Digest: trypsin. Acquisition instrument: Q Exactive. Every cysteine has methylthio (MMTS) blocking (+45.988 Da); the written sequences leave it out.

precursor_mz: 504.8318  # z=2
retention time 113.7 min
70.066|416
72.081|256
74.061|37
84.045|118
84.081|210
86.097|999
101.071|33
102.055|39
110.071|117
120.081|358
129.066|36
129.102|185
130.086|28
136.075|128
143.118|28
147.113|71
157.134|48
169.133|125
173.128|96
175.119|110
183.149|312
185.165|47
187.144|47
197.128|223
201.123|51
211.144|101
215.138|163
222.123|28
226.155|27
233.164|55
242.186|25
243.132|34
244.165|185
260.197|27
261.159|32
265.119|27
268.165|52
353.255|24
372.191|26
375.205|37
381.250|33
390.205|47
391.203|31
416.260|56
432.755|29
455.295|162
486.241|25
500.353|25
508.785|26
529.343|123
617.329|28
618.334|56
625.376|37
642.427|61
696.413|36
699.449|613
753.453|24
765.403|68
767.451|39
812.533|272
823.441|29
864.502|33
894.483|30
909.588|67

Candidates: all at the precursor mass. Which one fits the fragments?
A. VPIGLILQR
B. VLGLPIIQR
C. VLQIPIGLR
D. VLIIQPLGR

VPIGLILQR, listed as A.

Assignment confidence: 0.99
Assignments: 70.066 (P immonium) | 72.081 (V immonium) | 84.045 (Q-NH3 immonium) | 86.097 (L/I immonium) | 101.071 (Q immonium) | 169.133 (a2) | 175.119 (y1) | 183.149 (int. PI-CO) | 197.128 (b2) | 211.144 (int. PI) | 268.165 (int. PIG) | 381.250 (int. PIGL) | 416.260 (y3) | 455.295 (y8(2+)) | 529.343 (y4) | 642.427 (y5) | 699.449 (y6) | 812.533 (y7) | 909.588 (y8)